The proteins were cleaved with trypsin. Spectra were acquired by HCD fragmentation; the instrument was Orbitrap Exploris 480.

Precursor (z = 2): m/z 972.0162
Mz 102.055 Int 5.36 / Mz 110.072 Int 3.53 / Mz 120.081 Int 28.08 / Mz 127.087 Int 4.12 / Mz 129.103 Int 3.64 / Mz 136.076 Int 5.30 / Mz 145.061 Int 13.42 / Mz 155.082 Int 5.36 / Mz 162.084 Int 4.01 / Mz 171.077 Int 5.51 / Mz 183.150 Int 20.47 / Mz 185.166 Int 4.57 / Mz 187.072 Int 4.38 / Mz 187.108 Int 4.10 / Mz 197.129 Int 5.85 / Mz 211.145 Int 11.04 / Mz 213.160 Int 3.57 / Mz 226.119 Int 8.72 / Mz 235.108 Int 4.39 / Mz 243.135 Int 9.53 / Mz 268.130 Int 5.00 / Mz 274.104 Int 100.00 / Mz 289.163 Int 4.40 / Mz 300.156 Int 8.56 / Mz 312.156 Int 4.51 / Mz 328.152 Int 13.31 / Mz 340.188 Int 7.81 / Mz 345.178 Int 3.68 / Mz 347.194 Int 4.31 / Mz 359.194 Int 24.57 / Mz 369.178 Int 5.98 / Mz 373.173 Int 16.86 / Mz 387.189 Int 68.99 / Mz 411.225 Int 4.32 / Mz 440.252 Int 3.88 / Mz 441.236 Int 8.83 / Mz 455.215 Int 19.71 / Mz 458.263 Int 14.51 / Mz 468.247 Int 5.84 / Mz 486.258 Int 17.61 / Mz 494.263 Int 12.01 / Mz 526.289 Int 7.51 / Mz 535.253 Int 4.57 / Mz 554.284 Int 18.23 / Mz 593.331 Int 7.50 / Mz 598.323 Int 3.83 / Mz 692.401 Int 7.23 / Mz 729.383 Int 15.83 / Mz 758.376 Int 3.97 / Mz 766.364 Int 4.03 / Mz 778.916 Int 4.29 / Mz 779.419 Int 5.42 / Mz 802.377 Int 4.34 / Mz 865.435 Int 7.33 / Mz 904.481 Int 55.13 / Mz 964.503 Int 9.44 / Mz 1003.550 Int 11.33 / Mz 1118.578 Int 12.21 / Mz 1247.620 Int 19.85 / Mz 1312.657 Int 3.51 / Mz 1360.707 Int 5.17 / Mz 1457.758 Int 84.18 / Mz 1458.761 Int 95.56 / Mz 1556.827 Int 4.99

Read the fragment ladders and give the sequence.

From precursor m/z 972.0162 and charge 2+, the neutral mass comes to 1942.018 Da.

From the C-terminus, the y series, with water plus one proton (19.018) as its origin:
y(n) 347.194: +328.176 = an unresolved gap
y(n) 494.263: +147.069 = F
y(n) 593.331: +99.068 = V
y(n) 692.401: +99.070 = V
y(n) 904.481: +212.080 = a gap that fits D + P (order open)
y(n) 1003.550: +99.069 = V
y(n) 1118.578: +115.028 = D
y(n) 1247.620: +129.042 = E
y(n) 1360.707: +113.087 = L/I
y(n) 1457.758: +97.051 = P
y(n) 1556.827: +99.069 = V
Beyond the last y ion, up to the whole peptide (MH+): 386.20 = an unresolved gap

b series, N-terminal residue first, counted from a proton (1.007):
b2 145.061: +144.054 = a gap that fits G + S (order open)
b3 274.104: +129.043 = E
b4 387.189: +113.085 = L/I
b5 486.258: +99.069 = V

From these steps alone: {144.054}ELVPLEDV{212.080}VVF{328.176}. Any L could be I.

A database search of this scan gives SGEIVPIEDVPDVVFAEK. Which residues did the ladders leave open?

The gap of 144.054 is SG, calculated 144.053.
The gap of 212.080 is PD, calculated 212.080.
The gap of 328.176 is AEK, calculated 328.175.
Peptide mass: 1941.994 Da (calculated).

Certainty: fairly confident, 90%
Fragment assignments: 274.10 b3+, 1458.76 y13+ isotope, 1457.76 y13+, 387.19 b4+, 904.48 y8+, 120.08 immonium F, 359.19 a4+, 183.15 internal-PI-CO, 1247.62 y11+, 455.22 internal-PIED, 554.28 internal-PIEDV, 486.26 b5+, 729.38 y13++, 458.26 a5+, 145.06 b2+, 1118.58 y10+, 494.26 y4+, 1003.55 y9+, 211.15 internal-PI, 243.14 internal-EI, 300.16 internal-GEI, 340.19 internal-PIE, 593.33 y5+, 692.40 y6+, 369.18 b4-H2O+, 197.13 internal-VP, 468.25 b5-H2O+, 779.42 y14++ isotope, 102.06 immonium E, 1360.71 y12+, 1556.83 y14+, 185.17 internal-IV-CO, 312.16 internal-DVP, 187.07 internal-GE, 411.23 internal-VPDV, 347.19 y3+, 778.92 y14++, 129.10 y1-H2O+, 213.16 internal-IV